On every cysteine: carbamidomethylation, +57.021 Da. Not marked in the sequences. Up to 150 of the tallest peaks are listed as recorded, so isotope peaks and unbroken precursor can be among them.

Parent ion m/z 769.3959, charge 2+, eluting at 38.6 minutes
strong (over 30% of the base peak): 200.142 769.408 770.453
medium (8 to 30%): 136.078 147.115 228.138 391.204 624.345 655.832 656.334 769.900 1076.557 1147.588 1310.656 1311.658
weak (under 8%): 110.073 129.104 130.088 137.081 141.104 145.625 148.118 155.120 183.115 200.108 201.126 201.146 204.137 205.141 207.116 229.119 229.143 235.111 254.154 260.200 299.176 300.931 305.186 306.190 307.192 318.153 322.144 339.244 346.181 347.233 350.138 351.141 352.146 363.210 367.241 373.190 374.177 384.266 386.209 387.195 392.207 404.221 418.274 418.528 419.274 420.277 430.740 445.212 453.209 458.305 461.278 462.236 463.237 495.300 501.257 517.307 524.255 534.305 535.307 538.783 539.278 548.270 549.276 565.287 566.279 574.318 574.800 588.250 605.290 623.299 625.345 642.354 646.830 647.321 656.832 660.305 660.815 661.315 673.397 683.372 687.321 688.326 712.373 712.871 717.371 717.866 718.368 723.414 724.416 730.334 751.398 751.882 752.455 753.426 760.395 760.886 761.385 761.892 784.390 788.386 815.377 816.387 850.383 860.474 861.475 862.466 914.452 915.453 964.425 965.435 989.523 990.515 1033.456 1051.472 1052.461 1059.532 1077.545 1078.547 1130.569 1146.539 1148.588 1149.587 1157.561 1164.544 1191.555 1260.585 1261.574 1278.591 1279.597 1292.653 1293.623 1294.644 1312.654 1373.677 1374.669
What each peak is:
147.115 → y1
260.200 → y2
347.233 → y3
461.278 → y4
624.345 → y5
723.414 → y6
860.474 → y7
430.740 → y7(2+)
989.523 → y8
1076.557 → y9
538.783 → y9(2+)
1147.588 → y10
1310.656 → y11
655.832 → y11(2+)
712.373 → y12(2+)
228.138 → b2
391.204 → b3
462.236 → b4
815.377 → b7
914.452 → b8
1191.555 → b10
1278.591 → b11
129.104 → y1-H2O
130.088 → y1-NH3
1059.532 → y9-NH3
1130.569 → y10-NH3
565.287 → y10-H2O(2+)
1292.653 → y11-H2O
1293.623 → y11-NH3
646.830 → y11-H2O(2+)
647.321 → y11-NH3(2+)
373.190 → b3-H2O
374.177 → b3-NH3
445.212 → b4-NH3
660.305 → b6-H2O
1260.585 → b11-H2O
1373.677 → b12-H2O
200.142 → a2
363.210 → a3
760.395 → p-H2O(2+)
760.886 → p-NH3(2+)
183.115 → internal-SI-H2O
201.126 → internal-SI
207.116 → internal-YA-CO
235.111 → internal-YA
322.144 → internal-YAS
110.073 → imm(H)
136.078 → imm(Y)
137.081 → imm(Y) isotope
148.118 → y1 isotope
201.146 → a2 isotope
229.143 → b2 isotope
392.207 → b3 isotope
463.237 → b4 isotope
625.345 → y5 isotope
656.334 → y11(2+) isotope
656.832 → y11(2+) 2nd isotope
712.871 → y12(2+) isotope
724.416 → y6 isotope
761.385 → p-NH3(2+) isotope
761.892 → p-NH3(2+) 2nd isotope
816.387 → b7 isotope
861.475 → y7 isotope
915.453 → b8 isotope
1148.588 → y10 isotope
1149.587 → y10 2nd isotope
1279.597 → b11 isotope
1311.658 → y11 isotope
1312.654 → y11 2nd isotope
1374.669 → b12-H2O isotope
Peptide: NIYASEHVYNSIK, 0.99
Mods: none; Calculated monoisotopic mass: 1536.7573 Da; Mass error: +13.0 ppm; Matched intensity: 50%; Backbone bonds with an ion: 12 of 12; Source protein: Acetaldehyde dehydrogenase (BTBSAS_20015, A0A1D2LUF8); Species: Brochothrix thermosphacta; Neutral mass: 1536.777 Da

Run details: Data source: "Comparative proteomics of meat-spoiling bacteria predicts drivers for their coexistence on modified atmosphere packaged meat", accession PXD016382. Experimental condition: material: bacterial cells; medium: meat simulation medium; time: exponential growth phase. Proteins were subjected to digestion with trypsin. Tandem mass spectra were obtained on Q Exactive HF-X by means of HCD fragmentation.